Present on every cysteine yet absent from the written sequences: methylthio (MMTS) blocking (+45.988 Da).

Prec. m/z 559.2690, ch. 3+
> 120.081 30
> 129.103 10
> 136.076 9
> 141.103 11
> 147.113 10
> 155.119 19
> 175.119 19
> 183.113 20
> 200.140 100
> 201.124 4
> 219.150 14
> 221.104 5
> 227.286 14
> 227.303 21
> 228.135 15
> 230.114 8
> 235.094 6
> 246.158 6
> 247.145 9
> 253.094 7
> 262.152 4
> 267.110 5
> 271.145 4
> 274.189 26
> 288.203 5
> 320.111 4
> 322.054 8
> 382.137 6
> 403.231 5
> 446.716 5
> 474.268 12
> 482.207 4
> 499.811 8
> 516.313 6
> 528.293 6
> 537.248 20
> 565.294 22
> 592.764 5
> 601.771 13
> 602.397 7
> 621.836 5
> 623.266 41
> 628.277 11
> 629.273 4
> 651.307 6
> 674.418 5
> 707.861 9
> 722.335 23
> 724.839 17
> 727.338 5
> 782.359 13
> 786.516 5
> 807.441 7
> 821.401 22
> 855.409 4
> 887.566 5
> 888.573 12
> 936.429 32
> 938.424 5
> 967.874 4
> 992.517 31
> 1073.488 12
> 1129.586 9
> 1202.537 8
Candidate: NIFVEHDVVCAEVR 99%
Formula: C72H114N20O22S2 | Mass error: -0.4 ppm | Precursor neutral mass: 1674.785 Da | Order taken from the database: N1-I2
Peak assignments:
120.081 → imm F
175.119 → y(1)
200.140 → a(2)
219.150 → internal FV-CO
228.135 → b(2)
247.145 → internal FV
253.094 → internal HD
267.110 → internal EH
274.189 → y(2)
320.111 → internal VCA
382.137 → internal EHD
403.231 → y(3)
474.268 → b(4)
537.248 → y(9)++
592.764 → b(10)-H2O++
601.771 → b(10)++
623.266 → y(5)
651.307 → y(11)++
722.335 → y(6)
724.839 → y(12)++
821.401 → y(7)
855.409 → b(7)
936.429 → y(8)
1073.488 → y(9)
1202.537 → b(10)

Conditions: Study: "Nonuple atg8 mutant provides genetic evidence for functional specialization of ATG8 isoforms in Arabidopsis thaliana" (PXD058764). Organism: Arabidopsis thaliana. Recorded for this sample: strain: Col-0; material: seedlings, 7-day-old; extract: streptavidin pull-down of biotinylated proteins, on-bead trypsin digest. Digestion: trypsin. Recorded with HCD fragmentation (instrument: Orbitrap Exploris 480).